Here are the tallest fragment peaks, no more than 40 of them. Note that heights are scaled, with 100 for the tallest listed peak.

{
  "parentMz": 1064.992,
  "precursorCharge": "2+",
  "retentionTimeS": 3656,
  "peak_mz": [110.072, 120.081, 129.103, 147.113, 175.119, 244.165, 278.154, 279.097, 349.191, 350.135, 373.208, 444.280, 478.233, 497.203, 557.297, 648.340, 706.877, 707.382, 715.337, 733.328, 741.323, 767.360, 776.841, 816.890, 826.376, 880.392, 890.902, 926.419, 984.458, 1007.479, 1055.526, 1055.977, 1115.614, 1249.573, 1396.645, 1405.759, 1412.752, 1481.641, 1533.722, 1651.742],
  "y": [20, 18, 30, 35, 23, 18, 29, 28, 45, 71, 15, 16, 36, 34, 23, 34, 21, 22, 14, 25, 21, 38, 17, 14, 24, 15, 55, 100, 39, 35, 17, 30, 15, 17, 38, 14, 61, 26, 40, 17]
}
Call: DYAFVHFSNREDAVEAMK
Match confidence: 99%
Monoisotopic mass: 2127.9684 Da
Peaks accounted for: [(926.419, "b16²⁺"), (350.135, "b3"), (890.902, "b15²⁺"), (349.191, "y3"), (1533.722, "y13"), (1396.645, "y12"), (767.360, "y13²⁺"), (478.233, "y4"), (1007.479, "y17²⁺"), (147.113, "y1"), (497.203, "b4"), (648.340, "y6"), (1055.977, "p-H2O²⁺"), (129.103, "y1-H2O"), (278.154, "y2"), (279.097, "b2"), (1481.641, "b12"), (733.328, "b6"), (826.376, "b14²⁺"), (741.323, "b12²⁺"), (110.072, "immonium H"), (120.081, "immonium F"), (1651.742, "b14"), (1249.573, "y11"), (776.841, "b13²⁺"), (880.392, "b7"), (816.890, "y14²⁺")]

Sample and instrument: The analysed material came from Homo sapiens. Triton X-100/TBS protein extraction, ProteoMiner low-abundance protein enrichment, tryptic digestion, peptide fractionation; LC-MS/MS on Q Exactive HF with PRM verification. The sample was digested using trypsin. Frag. method: HCD.